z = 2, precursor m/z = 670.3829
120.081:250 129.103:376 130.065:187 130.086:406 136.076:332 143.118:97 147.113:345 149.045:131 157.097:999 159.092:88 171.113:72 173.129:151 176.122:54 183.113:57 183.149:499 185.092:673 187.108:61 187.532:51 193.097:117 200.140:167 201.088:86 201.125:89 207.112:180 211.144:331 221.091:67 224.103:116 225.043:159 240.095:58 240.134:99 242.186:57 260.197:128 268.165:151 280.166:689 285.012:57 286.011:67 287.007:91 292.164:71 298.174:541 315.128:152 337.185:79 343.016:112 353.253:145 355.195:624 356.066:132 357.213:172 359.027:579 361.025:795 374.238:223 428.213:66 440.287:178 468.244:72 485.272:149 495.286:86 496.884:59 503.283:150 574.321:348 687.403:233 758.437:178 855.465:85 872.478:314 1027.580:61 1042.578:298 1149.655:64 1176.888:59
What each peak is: y1 +K = 147.113 | y2 +L = 260.197 | y3 +N = 374.238 | y4 +E = 503.283 | y5 +A = 574.321 | y6 +L = 687.403 | y7 +A = 758.437 | y8 +N = 872.478 | y10 +GI = 1042.578 | b2 +SP = 185.092 | b3 +L = 298.174 | b4 +G = 355.195 | y1-18 = 129.103 | y1-17 = 130.086 | y2-18 = 242.186 | y3-17 = 357.213 | y4-18 = 485.272 | y8-17 = 855.465 | b3-18 = 280.166 | b4-18 = 337.185 | a2 = 157.097 | int LG-28 = 143.118 | int LG = 171.113 | int PL-28 = 183.149 | int AE = 201.088 | int PL = 211.144 | int PLG = 268.165 | int AEN = 315.128 | int LAEN = 428.213
Call: SPLGINALAENLK
ID confidence: very strong, 99%
Formula: C59H102N16O19
Monoisotopic mass: 1338.7507 Da
Error: +0.4 ppm
Explained intensity: 63%
Bonds covered: 11 of 12
Protein: Winged helix DNA-binding domain protein (BG04_5155, A0A0B6AGV9)
Taxon: Priestia megaterium
Precursor neutral mass: 1338.751 Da
Order not fixed by the main ion series: S1-P2

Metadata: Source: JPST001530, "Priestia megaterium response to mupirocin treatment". Sample organism: Priestia megaterium NBRC 15308 = ATCC 14581. Sample conditions: strain: NBRC 15308 (ATCC 14581). Digested with trypsin. Instrument: Q Exactive.